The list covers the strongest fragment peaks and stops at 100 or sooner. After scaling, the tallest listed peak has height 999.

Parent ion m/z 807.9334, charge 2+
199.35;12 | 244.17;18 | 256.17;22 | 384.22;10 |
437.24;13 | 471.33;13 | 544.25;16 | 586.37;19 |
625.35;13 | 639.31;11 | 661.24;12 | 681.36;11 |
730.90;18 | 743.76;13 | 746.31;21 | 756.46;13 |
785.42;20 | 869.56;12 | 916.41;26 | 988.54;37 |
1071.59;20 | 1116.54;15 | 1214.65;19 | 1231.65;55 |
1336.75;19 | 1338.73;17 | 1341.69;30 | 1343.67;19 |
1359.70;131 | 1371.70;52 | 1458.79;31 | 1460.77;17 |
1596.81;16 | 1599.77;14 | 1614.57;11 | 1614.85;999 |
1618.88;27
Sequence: (cam)-VVQC(cam)SDLGLDKVPK 0.75
Observed mass: 1613.852 Da
Peak identities: {"y2": 244.17, "y4": 471.33, "y7": 756.46, "y8": 869.56, "y10": 1071.59, "y11": 1231.65, "y12": 1359.70, "y13": 1458.79, "b2": 256.17, "b3": 384.22, "b4": 544.25, "b6": 746.31, "b8": 916.41, "b12": 1371.70, "y12-H2O": 1341.69, "precursor": 1614.85}

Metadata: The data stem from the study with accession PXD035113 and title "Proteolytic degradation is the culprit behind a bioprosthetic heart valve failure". Sample species: Homo sapiens. Proteolytic enzyme: trypsin. Instrument used: maXis.